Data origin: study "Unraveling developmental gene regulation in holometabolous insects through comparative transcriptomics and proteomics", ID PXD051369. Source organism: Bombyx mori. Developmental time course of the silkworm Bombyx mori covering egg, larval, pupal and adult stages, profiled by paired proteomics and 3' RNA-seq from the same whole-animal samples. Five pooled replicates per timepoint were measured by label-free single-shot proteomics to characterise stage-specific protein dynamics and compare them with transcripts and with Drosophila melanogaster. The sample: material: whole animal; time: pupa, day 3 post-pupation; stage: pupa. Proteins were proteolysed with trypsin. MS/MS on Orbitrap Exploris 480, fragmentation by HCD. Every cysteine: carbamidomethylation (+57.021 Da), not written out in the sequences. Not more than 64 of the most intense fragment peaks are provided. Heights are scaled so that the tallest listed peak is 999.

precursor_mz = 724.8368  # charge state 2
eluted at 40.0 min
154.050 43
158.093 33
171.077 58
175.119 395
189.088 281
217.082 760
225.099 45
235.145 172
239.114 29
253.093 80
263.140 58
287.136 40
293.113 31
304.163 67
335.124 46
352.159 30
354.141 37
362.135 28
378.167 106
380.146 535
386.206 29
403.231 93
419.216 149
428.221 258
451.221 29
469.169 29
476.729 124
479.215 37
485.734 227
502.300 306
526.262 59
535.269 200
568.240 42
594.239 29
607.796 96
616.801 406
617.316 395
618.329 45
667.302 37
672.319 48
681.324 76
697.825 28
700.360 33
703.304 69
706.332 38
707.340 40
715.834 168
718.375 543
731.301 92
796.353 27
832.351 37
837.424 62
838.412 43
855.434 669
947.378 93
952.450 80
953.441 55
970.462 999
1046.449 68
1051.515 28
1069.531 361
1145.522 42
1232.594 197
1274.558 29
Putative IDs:
#1 SEYVDHTDVVER (firm)
Modified residues: none; Molecular formula: C61H93N17O24; Monoisotopic mass: 1447.6579 Da; Mass error: +0.8 ppm; Explained intensity: 91%; Precursor neutral mass: 1447.659 Da; Residues the ladder does not order: none
Peak annotations: 175.119: y1; 304.163: y2; 403.231: y3; 502.300: y4; 718.375: y6; 855.434: y7; 428.221: y7 2+; 970.462: y8; 485.734: y8 2+; 1069.531: y9; 535.269: y9 2+; 1232.594: y10; 616.801: y10 2+; 681.324: y11 2+; 217.082: b2; 380.146: b3; 479.215: b4; 594.239: b5; 731.301: b6; 832.351: b7; 947.378: b8; 1046.449: b9; 1145.522: b10; 1274.558: b11; 158.093: y1-NH3; 287.136: y2-NH3; 386.206: y3-NH3; 700.360: y6-H2O; 837.424: y7-H2O; 838.412: y7-NH3; 419.216: y7-H2O 2+; 952.450: y8-H2O; 953.441: y8-NH3; 476.729: y8-H2O 2+; 1051.515: y9-H2O; 526.262: y9-H2O 2+; 607.796: y10-H2O 2+; 672.319: y11-H2O 2+; 362.135: b3-H2O; 189.088: a2; 451.221: a4; 703.304: a6; 715.834: prec-H2O 2+; 225.099: int(DH-CO); 235.145: int(YV-CO); 239.114: int(HT); 253.093: int(DH); 263.140: int(YV); 293.113: int(EY); 354.141: int(DHT); 378.167: int(YVD); 469.169: int(DHTD)